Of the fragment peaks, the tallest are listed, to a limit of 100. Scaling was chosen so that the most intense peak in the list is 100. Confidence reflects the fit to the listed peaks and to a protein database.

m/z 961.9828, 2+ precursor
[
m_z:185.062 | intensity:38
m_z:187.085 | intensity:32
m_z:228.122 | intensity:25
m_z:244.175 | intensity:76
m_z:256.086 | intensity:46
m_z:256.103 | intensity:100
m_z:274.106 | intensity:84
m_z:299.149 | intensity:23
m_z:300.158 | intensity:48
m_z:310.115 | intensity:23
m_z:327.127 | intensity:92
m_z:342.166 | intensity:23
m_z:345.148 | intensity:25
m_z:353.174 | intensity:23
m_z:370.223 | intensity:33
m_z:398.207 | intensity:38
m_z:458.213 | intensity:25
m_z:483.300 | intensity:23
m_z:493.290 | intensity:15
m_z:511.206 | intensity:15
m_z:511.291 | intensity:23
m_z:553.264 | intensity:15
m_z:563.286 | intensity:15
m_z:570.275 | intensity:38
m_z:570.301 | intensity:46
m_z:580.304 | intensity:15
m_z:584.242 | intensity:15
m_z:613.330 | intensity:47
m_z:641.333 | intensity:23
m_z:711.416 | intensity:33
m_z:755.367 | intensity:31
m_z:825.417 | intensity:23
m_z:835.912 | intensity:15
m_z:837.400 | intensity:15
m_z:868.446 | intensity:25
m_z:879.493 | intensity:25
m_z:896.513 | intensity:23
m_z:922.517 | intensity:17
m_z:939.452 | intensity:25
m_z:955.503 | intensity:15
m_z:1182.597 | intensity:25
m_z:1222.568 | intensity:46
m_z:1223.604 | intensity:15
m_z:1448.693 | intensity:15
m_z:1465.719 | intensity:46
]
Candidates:
1. ADSALPSVNLSLNAPNDPK [99%]
Modified residues: none | Share of listed intensity explained: 49% | Bond coverage: 10 of 18 | Precursor neutral mass: 1921.951 Da | Specificity: one end was not made by the enzyme | Order not fixed by the main ion series: A1-S3, P6-V8, N9-L10, P15-D17, P18-K19
Peak annotations:
  244.175 y2
  256.086 b3-H2O
  274.106 b3
  327.127 b4-H2O
  342.166 y3-NH3
  345.148 b4
  398.207 int(PSVN)
  458.213 b5
  511.291 int(PSVNL)
  553.264 y5-NH3
  570.301 y5
  641.333 y6
  755.367 y7
  825.417 y16++
  837.400 b9-H2O
  868.446 y8
  955.503 y9
  1182.597 y11
  1448.693 y14-NH3
  1465.719 y14

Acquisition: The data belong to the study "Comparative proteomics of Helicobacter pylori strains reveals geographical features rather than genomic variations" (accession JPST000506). Sample conditions: organism: Helicobacter pylori. Protein digestion was performed with trypsin.